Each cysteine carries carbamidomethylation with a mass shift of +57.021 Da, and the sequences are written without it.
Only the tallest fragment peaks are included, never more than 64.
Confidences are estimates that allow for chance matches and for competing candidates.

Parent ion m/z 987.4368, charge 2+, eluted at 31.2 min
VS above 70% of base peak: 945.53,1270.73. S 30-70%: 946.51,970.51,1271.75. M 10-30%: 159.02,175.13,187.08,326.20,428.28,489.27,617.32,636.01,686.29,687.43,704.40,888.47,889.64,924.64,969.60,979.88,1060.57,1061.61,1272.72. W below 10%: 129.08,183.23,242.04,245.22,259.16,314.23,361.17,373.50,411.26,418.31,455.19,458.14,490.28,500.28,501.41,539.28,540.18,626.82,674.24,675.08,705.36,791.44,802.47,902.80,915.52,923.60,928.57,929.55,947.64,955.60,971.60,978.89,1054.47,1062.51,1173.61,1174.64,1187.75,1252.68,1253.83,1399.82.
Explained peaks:
* 175.13 = y1 +R
* 489.27 = y4 +ANE
* 617.32 = y5 +Q
* 791.44 = y7 +SS
* 888.47 = y8 +P
* 945.53 = y9 +G
* 1060.57 = y10 +D
* 1173.61 = y11 +L
* 1270.73 = y12 +P
* 636.01 = y12²⁺
* 1399.82 = y13 +E
* 187.08 = b2 +SV
* 687.43 = y6-NH3
* 928.57 = y9-NH3
* 314.23 = b4-NH3
* 428.28 = b5-H2O
* 686.29 = b7-H2O
* 159.02 = a2
* 704.40 = y6 or b7
* 1252.68 = b13-H2O or y12-H2O
* 490.28 = y4 iso1
* 946.51 = y9 iso1
* 1061.61 = y10 iso1
* 1271.75 = y12 iso1
What it could be:
- SVGSDEEPLDGPSSQANER (confidence 0.99)
Modified residues: none; Chemical formula: C78H124N24O36; Precursor error: -1.0 ppm; Share of listed intensity explained: 60%; Bonds covered: 11 of 18; Protein match: GYF domain-containing protein (TGME49_311880, A0A125YI95); Position in protein: 53-71; Protein's organism: Toxoplasma gondii; Observed mass: 1972.859 Da; Order taken from the database: S1-V2, G3-E6, A16-E18

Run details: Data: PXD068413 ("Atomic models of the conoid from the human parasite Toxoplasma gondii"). Sample species: Toxoplasma gondii. Digestion: trypsin. Tandem mass spectra were obtained on Orbitrap Eclipse. Fragment masses are of low resolution, good to about 0.5 m/z.